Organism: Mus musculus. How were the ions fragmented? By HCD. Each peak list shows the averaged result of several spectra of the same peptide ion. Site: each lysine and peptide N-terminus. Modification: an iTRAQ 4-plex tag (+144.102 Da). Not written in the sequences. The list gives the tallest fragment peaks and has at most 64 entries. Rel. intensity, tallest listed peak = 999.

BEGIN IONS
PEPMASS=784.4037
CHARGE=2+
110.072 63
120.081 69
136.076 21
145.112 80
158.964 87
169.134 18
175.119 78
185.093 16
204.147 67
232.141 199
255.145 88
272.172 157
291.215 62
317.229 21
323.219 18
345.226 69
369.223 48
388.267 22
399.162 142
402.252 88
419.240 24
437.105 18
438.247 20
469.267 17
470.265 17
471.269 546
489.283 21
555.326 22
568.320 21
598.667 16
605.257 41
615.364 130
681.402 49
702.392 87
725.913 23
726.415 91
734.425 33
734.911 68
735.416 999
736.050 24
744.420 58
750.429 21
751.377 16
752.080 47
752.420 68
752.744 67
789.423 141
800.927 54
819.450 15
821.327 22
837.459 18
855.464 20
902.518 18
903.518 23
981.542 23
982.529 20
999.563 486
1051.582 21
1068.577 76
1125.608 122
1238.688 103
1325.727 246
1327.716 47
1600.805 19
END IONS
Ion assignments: 175.119: y1+, 272.172: y2+, 419.240: y3+, 615.364: y5+, 702.392: y6+, 789.423: y7+, 902.518: y8+, 999.563: y9+, 232.141: b1+, 345.226: b2+, 402.252: b3+, 255.145: y2-NH3+, 981.542: y9-H2O+, 982.529: y9-NH3+, 1068.577: y10-H3PO4+, 1125.608: y11-H3PO4+, 1238.688: y12-H3PO4+, 471.269: b4-H3PO4+, 568.320: b5-H3PO4+, 681.402: b6-H3PO4+, 855.464: b8-H3PO4+, 1051.582: b10-H3PO4+, 204.147: a1+, 317.229: a2+, 735.416: precursor-H3PO4++, 185.093: int(SP), 120.081: imm(F), 145.112: cleaved tag
Call: SLGS[Phospho]PLSSPVFPR (99%)
Modified residues: phosphorylation on S4
Chemical formula: C65[13C]3H111N17[15N]O22P
Monoisotopic mass: 1566.7929 Da
Matched intensity: 70%